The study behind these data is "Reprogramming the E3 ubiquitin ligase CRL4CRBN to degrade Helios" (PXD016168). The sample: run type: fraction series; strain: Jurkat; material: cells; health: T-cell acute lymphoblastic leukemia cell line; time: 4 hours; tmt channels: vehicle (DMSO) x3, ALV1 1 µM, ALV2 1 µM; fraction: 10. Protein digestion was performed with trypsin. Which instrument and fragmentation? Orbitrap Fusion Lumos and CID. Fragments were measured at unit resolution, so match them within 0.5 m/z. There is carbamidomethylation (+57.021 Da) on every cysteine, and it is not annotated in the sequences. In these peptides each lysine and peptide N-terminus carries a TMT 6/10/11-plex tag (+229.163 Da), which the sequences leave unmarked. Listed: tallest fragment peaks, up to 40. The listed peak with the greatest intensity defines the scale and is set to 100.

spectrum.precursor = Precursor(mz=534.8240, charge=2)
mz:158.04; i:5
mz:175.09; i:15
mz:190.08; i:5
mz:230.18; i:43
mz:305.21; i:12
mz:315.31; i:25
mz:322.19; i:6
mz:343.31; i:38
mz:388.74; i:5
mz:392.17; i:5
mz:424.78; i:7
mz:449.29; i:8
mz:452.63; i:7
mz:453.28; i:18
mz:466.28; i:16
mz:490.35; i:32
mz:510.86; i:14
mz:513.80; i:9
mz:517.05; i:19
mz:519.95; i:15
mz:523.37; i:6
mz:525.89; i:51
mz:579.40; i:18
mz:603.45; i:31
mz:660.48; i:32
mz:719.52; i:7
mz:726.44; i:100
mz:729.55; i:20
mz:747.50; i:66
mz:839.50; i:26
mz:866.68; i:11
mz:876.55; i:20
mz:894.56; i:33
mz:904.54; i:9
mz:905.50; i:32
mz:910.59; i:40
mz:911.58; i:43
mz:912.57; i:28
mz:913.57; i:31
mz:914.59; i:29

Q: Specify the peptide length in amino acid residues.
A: Residue count: 7.

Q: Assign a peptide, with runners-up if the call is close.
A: {"IFLGSFR": 0.99}

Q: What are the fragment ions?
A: 175.09 is y1; 322.19 is y2; 466.28 is y4; 579.40 is y5; 726.44 is y6; 343.31 is b1; 490.35 is b2; 603.45 is b3; 660.48 is b4; 747.50 is b5; 894.56 is b6; 158.04 is y1-NH3; 305.21 is y2-NH3; 392.17 is y3-NH3; 449.29 is y4-NH3; 729.55 is b5-H2O; 876.55 is b6-H2O; 315.31 is a1; 719.52 is a5; 525.89 is parent-H2O^2

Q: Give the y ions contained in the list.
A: y1, y2, y4, y5 and y6.

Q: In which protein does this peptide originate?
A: Protein diaphanous homolog 1 (DIAPH1, O60610), residues 862 to 868.

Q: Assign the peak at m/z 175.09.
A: The ion y1 accounts for m/z 175.09: the last residue (R), charge 1+.